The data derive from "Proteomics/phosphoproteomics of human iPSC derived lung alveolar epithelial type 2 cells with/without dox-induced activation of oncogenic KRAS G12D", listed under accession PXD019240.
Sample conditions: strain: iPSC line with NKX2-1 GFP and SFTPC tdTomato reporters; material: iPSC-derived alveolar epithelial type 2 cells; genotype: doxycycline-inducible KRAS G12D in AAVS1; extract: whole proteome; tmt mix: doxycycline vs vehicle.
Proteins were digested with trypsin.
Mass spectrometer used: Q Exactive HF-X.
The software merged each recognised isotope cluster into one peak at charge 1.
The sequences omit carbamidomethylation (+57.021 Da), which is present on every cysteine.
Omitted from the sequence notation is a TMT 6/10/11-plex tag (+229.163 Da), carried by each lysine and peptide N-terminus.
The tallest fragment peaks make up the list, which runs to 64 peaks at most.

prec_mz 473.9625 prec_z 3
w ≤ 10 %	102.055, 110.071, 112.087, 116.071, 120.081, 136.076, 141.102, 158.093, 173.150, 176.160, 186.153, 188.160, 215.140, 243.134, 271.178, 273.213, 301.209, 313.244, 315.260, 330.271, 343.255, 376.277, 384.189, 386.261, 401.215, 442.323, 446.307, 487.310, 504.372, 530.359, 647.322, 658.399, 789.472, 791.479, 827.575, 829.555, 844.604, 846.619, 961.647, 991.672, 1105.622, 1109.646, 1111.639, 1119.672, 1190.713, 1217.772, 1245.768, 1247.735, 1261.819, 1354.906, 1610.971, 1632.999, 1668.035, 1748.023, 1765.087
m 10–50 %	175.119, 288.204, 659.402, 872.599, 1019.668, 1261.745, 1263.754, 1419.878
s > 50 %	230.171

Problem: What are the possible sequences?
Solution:
* ALTKFPER, probability 90%

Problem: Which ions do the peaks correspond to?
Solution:
ion	m/z
y(1)+ +R	175.119
y(3)+ +PE	401.215
y(7)+	1119.672
b(1)+ +A	301.209
b(4)+ +LTK	872.599
b(5)+ +F	1019.668
b(7)+ +PE	1245.768
y(1)-NH3+	158.093
y(3)-NH3+	384.189
a(1)+	273.213
a(4)+	844.604
a(5)+	991.672
a(7)+	1217.772
parent+	1419.878
immonium E	102.055
immonium R-NH3	112.087
immonium F	120.081
intact tag	230.171

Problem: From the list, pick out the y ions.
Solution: y1, y3 and y7.

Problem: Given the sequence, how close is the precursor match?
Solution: The calculated m/z comes out at 473.9623, for an error of +0.4 ppm.

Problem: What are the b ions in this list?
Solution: b1, b4, b5 and b7.